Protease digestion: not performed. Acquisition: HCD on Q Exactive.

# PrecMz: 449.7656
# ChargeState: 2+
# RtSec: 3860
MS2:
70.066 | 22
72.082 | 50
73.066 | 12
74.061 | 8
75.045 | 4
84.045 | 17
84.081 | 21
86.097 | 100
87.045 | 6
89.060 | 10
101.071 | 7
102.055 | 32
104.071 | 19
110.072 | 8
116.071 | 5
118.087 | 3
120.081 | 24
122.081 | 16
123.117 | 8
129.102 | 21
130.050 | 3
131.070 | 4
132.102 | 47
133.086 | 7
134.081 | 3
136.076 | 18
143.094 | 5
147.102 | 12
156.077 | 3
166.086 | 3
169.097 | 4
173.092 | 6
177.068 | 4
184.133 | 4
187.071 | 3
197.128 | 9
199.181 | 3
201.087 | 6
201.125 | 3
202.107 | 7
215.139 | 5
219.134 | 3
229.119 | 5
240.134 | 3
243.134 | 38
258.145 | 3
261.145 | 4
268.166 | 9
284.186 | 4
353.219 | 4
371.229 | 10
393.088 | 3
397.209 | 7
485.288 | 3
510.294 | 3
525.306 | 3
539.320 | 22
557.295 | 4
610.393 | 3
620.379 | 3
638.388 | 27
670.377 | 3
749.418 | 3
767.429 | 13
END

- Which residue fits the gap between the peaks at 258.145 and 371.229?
  The residue mass of leucine or isoleucine (L/I) is 113.084, which matches the gap of 113.084.

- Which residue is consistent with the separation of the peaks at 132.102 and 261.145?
  The gap is 129.043, which matches glutamate (E), residue mass 129.043.

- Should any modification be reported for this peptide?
  Modifications to report: none.

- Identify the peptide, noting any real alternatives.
  * KELPAVEL, highly likely

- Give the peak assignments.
  y1	132.102
y2	261.145
b2	258.145
b3	371.229
b5	539.320
b6	638.388
b7	767.429
y2-H2O	243.134
y5-H2O	510.294
b2-H2O	240.134
b3-H2O	353.219
b6-H2O	620.379
b7-H2O	749.418
a6	610.393
PA internal	169.097
VE-CO internal	201.125
VE internal	229.119
PAV internal	268.166
PAVE internal	397.209
imm(P)	70.066
imm(V)	72.082
imm(E-H2O)	84.045
imm(K-NH3)	84.081
imm(L/I)	86.097
imm(E)	102.055

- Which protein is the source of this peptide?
  Ubiquitin carboxyl-terminal hydrolase 3 (USP3, Q9Y6I4), residues 188 to 195.

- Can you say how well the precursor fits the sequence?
  The theoretical value, m/z 449.7658, yields a relative error of -0.5 ppm.

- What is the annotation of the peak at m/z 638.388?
  m/z 638.388 corresponds to b6, i.e. the first 6 residues (KELPAV), charge 1+.

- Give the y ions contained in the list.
  y1 and y2.